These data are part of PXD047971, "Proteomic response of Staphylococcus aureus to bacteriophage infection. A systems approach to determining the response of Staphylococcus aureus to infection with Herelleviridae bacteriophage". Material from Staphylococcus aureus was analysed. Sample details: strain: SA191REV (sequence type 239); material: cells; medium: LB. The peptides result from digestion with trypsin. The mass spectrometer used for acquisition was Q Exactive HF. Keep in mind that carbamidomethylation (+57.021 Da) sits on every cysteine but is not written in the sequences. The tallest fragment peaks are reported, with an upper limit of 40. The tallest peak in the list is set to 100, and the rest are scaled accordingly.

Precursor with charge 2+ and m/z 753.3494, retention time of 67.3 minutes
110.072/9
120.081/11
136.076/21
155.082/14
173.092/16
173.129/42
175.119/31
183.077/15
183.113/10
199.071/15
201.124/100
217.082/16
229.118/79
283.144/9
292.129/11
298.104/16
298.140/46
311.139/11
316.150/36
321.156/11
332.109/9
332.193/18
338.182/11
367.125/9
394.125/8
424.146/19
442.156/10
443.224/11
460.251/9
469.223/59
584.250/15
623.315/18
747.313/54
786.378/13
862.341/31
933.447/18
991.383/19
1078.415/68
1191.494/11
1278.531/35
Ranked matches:
#1 EADSGIFYYQNAK 90%
PTMs: none | Chemical formula: C68H96N16O23 | Theoretical neutral mass: 1504.6834 Da | Precursor mass error: +0.5 ppm | Bond coverage: 5 of 12 | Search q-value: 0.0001
Fragment annotation:
110.072/9 = none
120.081/11 = immonium F
136.076/21 = immonium Y
155.082/14 = none
173.092/16 = a2
173.129/42 = none
175.119/31 = none
183.077/15 = b2-18
183.113/10 = none
199.071/15 = none
201.124/100 = y2-17
217.082/16 = none
229.118/79 = none
283.144/9 = none
292.129/11 = none
298.104/16 = b3-18
298.140/46 = none
311.139/11 = none
316.150/36 = none
321.156/11 = none
332.109/9 = none
332.193/18 = y3
338.182/11 = none
367.125/9 = none
394.125/8 = none
424.146/19 = none
442.156/10 = b5-18
443.224/11 = y4-17
460.251/9 = y4
469.223/59 = none
584.250/15 = none
623.315/18 = y5
747.313/54 = none
786.378/13 = y6
862.341/31 = none
933.447/18 = y7
991.383/19 = none
1078.415/68 = none
1191.494/11 = none
1278.531/35 = none